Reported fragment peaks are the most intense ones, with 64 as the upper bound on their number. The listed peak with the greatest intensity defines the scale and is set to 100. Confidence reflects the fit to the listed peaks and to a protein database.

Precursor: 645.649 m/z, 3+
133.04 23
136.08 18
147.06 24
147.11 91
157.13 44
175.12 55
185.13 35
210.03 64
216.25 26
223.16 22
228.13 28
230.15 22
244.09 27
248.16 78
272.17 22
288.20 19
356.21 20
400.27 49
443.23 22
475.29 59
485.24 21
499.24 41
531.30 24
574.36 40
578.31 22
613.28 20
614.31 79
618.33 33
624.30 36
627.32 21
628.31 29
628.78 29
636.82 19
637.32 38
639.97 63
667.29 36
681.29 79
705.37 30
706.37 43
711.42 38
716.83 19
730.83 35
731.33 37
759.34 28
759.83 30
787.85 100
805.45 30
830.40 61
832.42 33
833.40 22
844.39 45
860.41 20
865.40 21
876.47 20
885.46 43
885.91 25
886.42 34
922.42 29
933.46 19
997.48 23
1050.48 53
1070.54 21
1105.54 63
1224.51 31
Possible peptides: {"RLFNSSC[+57.0215]GQC[+71.0371]HVGGITK": 0.90}
PTMs: carbamidomethylation on C7 and propionamide on C10
Chemical formula: C80H131N27O25S2
Explained intensity: 49%
From protein: Photosystem II extrinsic protein V (psbV, D1J771)
Position in protein: 55-71
Taxon: Ectocarpus siliculosus
Stretches of unproven order: R1-F3
Interpreted peaks: 133.04 [imm(C(cam))], 147.11 [y1], 228.13 [internal-GGI], 230.15 [y2-H2O], 248.16 [y2], 356.21 [y7++], 443.23 [y8++], 475.29 [y5], 531.30 [b4], 574.36 [y6], 618.33 [b5], 639.97 [parent-NH3+++], 681.29 [b11++], 705.37 [b6], 711.42 [y7], 730.83 [b12++], 731.33 [b12++ isotope], 759.34 [b13++], 759.83 [y14++], 787.85 [b14++], 844.39 [b15++], 865.40 [b7], 885.46 [y8], 885.91 [b16-H2O++], 922.42 [b8], 1050.48 [b9], 1070.54 [y10], 1224.51 [b10]

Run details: Taxonomy: Ectocarpus siliculosus. Sample details: strain: Ec32; material: histones from isolated nuclei; extract: acid-extracted histones, SDS-PAGE gel band, protease digest. Protein digestion was performed with trypsin. Fragment spectra were generated by HCD and measured on Q Exactive HF-X.